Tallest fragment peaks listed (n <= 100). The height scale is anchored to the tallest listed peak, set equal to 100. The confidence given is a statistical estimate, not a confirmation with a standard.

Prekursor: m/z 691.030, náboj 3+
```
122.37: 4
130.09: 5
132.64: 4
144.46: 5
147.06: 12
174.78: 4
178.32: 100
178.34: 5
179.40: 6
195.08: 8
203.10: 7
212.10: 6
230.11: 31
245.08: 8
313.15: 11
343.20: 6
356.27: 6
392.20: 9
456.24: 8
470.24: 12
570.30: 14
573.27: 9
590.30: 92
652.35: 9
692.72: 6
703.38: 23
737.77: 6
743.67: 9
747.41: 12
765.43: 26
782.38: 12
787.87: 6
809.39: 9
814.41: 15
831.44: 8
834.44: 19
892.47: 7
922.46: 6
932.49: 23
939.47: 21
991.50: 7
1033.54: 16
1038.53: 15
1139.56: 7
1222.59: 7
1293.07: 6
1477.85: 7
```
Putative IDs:
1. TQLAHTLC[Propionamide]VTTQLPTNMK [99%]
Modifications: propionamide on C8 | Calculated monoisotopic mass: 2070.0602 Da | Share of listed intensity explained: 55% | Backbone bonds with an ion: 11 of 17 | Precursor neutral mass: 2070.068 Da
Annotated peaks: y1-NH3 130.09; internal-TT 203.10; b2-H2O 212.10; b2 230.11; internal-PTN 313.15; b3 343.20; y3 392.20; b8²⁺ 470.24; b10²⁺ 570.30; y5-NH3 573.27; y5 590.30; b6 652.35; y6 703.38; b7-H2O 747.41; b7 765.43; y7-NH3 814.41; y7 831.44; b8-NH3 922.46; y8 932.49; b8 939.47; y9 1033.54

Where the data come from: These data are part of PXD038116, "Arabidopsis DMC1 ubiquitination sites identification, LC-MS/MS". Sample conditions: organism: Arabidopsis thaliana; material: recombinant DMC1 protein purified from Escherichia coli; treatment: in vitro ubiquitination assay. The enzyme used for digestion was trypsin. The experiment used Orbitrap Fusion Lumos as its mass spectrometer.